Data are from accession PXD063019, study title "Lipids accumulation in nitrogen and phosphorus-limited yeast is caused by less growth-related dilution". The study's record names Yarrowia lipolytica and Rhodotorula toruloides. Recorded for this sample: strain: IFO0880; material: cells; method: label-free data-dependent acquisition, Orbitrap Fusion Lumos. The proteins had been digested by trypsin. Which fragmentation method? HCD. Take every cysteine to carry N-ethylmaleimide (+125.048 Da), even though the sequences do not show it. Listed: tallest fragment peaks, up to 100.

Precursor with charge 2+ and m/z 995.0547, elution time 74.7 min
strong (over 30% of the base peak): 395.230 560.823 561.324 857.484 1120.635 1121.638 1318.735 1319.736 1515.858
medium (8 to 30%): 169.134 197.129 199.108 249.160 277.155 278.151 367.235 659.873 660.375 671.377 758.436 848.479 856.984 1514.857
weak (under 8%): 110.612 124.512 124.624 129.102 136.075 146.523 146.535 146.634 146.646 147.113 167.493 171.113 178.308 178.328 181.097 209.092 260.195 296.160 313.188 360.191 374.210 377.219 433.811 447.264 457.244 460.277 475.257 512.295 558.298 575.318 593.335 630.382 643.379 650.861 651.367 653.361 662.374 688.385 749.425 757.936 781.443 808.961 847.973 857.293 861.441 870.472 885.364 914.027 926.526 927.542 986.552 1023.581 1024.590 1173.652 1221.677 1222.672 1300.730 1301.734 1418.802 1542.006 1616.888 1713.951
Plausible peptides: {"YLPTPVPTPPPAGAAVAELK": "almost certain"}
Mods: none
Theoretical neutral mass: 1988.0983 Da
Mass error: -1.7 ppm
Matched intensity: 47%
Backbone bonds with an ion: 13 of 19
Observed mass: 1988.095 Da
Ion assignments: y1 147.113 | y2 260.195 | y4 460.277 | y6 630.382 | y8 758.436 | y10 926.526 | y11 1023.581 | y11^2+ 512.295 | y12 1120.635 | y12^2+ 560.823 | y13 1221.677 | y14 1318.735 | y14^2+ 659.873 | y16 1514.857 | y16^2+ 757.936 | y18^2+ 856.984 | b2 277.155 | b3 374.210 | b4 475.257 | b6 671.377 | y1-H2O 129.102 | y14-H2O 1300.730 | y14-H2O^2+ 650.861 | y14-NH3^2+ 651.367 | y16-NH3^2+ 749.425 | y18-H2O^2+ 847.973 | y18-NH3^2+ 848.479 | b4-H2O 457.244 | b6-H2O 653.361 | a2 249.160 | a6 643.379 | precursor-NH3^2+ 986.552 | int(PTP-H2O) 278.151 | int(PTP) 296.160 | int(AAVA) 313.188 | int(PTPV) 395.230 | Imm-Y 136.075 | y12^2+ isotope 561.324 | y11 isotope 1024.590 | y13 isotope 1222.672 | y14-H2O isotope 1301.734